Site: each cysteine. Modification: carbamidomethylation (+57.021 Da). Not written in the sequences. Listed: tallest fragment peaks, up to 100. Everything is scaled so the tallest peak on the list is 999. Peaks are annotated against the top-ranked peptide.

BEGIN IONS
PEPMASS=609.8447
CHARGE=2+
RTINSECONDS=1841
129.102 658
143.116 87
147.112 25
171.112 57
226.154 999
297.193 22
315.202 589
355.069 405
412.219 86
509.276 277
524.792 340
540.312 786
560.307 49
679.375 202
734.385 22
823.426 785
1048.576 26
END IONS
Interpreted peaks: y1 +K at 147.112 | y3 +PA at 315.202 | y5 +PQ at 540.312 | y8 +PAD at 823.426 | y8++ at 412.219 | y10 +PK at 1048.576 | y10++ at 524.792 | y11++ +A at 560.307 | b2 +VA at 171.112 | b7 at 679.375 | y1-H2O at 129.102 | y3-H2O at 297.193 | a2 at 143.116 | PK internal at 226.154
Proposed sequence: VAPKPADPQPAK
ID confidence: 99%
Mods: none
Formula: C55H91N15O16
Theoretical neutral mass: 1217.6768 Da
Precursor mass error: -1.6 ppm
Bonds covered: 6 of 11
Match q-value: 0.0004
Order not shown by the fragments: P3-K4, P5-D7, P8-Q9, P10-A11

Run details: Organism of origin: Pseudomonas putida KT2440. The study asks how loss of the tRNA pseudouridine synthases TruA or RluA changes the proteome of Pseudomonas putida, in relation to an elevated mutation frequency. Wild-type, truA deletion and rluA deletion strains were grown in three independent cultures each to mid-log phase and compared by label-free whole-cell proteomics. Digestion of the proteins employed trypsin. Spectra from LTQ Orbitrap XL.